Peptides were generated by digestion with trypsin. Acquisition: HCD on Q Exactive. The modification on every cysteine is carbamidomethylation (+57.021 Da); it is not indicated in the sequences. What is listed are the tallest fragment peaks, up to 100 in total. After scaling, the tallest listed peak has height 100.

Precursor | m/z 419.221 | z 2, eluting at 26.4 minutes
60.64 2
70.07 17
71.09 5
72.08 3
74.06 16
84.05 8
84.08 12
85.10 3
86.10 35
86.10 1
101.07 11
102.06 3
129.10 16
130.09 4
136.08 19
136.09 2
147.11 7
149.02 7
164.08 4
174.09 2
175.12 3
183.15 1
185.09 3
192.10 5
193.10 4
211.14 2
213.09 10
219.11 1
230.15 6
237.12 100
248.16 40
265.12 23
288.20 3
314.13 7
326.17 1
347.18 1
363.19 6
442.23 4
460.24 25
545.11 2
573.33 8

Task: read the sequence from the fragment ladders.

Neutral precursor mass: 836.427 Da, from m/z 419.221 at charge 2+.

Reading from the C-terminal end, the y series starts at water plus a proton (19.018):
y1 147.11: +128.09 = K
y2 248.16: +101.05 = T
y3 363.19: +115.03 = tentatively D
y4 460.24: +97.05 = P
y5 573.33: +113.09 = L/I
From the final y ion to the whole peptide (MH+): 264.10 = possibly T + Y (order not shown)

Reading, N- to C-terminus: <gap 264.10>LP<gap 115.03>TK (unresolved stretches are given as masses). L = Leu or Ile.

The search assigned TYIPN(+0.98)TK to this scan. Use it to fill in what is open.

TY weighs 264.111, for the gap of 264.10.
N(+0.98) weighs 115.027, for the gap of 115.03.
Calculated mass 836.428 Da; observed 836.427 Da.

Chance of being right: 99%
Assignments: [(70.07, "imm. P"), (74.06, "a1"), (84.08, "imm. K-NH3"), (86.10, "imm. L/I"), (129.10, "y1-H2O"), (130.09, "y1-NH3"), (136.08, "imm. Y"), (147.11, "y1"), (183.15, "int IP-CO"), (185.09, "int PN(+0.98)-CO"), (211.14, "int IP"), (213.09, "int PN(+0.98)"), (230.15, "y2-H2O"), (237.12, "a2"), (248.16, "y2"), (265.12, "b2"), (314.13, "int PN(+0.98)T"), (326.17, "int IPN(+0.98)"), (363.19, "y3"), (442.23, "y4-H2O"), (460.24, "y4"), (573.33, "y5")]